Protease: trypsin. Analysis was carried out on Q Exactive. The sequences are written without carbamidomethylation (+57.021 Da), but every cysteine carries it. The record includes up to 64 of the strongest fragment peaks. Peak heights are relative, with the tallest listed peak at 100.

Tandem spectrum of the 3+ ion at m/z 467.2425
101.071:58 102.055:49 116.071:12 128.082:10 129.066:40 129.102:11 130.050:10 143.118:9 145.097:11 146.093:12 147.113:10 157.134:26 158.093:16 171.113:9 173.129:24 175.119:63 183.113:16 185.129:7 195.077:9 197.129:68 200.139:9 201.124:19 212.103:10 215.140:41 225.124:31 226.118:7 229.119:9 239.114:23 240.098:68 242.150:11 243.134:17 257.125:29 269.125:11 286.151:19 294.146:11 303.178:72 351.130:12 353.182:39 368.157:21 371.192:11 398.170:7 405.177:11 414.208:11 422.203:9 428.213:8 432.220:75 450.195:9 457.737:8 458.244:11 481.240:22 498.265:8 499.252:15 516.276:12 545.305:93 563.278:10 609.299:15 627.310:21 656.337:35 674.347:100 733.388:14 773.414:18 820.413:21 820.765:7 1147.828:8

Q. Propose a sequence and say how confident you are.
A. ELQQQVEIEQR (confident, 99%)

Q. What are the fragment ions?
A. 674.347 (y5); 545.305 (y4); 432.220 (y3); 303.178 (y2); 175.119 (y1); 101.071 (Q immonium); 102.055 (a1); 215.140 (a2); 353.182 (b3-18); 656.337 (y5-18); 225.124 (b2-18); 257.125 (internal-QQ); 481.240 (b4-18); 627.310 (b5); 201.124 (internal-VE-28); 286.151 (y2-17); 773.414 (y6); 243.134 (b2); 158.093 (y1-17); 609.299 (b5-18); 499.252 (b4); 414.208 (y3-18); 242.150 (internal-LQ); 371.192 (b3); 229.119 (internal-VE); 498.265 (internal-LQQQ)

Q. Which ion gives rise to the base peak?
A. The peak at m/z 674.347 belongs to y5, i.e. the last 5 residues (EIEQR), charge 1+.